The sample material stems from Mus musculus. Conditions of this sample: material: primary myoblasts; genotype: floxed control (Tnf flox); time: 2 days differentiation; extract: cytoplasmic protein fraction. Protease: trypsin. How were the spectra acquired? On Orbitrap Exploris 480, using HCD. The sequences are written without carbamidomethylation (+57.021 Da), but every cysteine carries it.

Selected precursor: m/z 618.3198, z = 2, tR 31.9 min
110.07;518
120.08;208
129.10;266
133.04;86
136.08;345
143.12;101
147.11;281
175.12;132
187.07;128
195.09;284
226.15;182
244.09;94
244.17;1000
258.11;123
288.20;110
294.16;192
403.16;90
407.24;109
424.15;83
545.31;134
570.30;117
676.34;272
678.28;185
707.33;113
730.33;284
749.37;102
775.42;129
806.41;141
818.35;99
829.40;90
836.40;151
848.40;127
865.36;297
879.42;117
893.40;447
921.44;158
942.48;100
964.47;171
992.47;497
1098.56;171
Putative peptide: HGVIYCYVPK 0.99
Error: +6.6 ppm
Explained intensity: 62%
Backbone bonds with an ion: 9 of 9
Neutral mass: 1234.625 Da
Stretches of unproven order: none
Annotation: y1 = 147.11, y2 = 244.17, y6 = 829.40, y7 = 942.48, y9 = 1098.56, b2 = 195.09, b3 = 294.16, b4 = 407.24, b5 = 570.30, b6 = 730.33, b7 = 893.40, b8 = 992.47, y1-H2O = 129.10, y2-H2O = 226.15, a8 = 964.47, imm H = 110.07, imm C(cam) = 133.04, imm Y = 136.08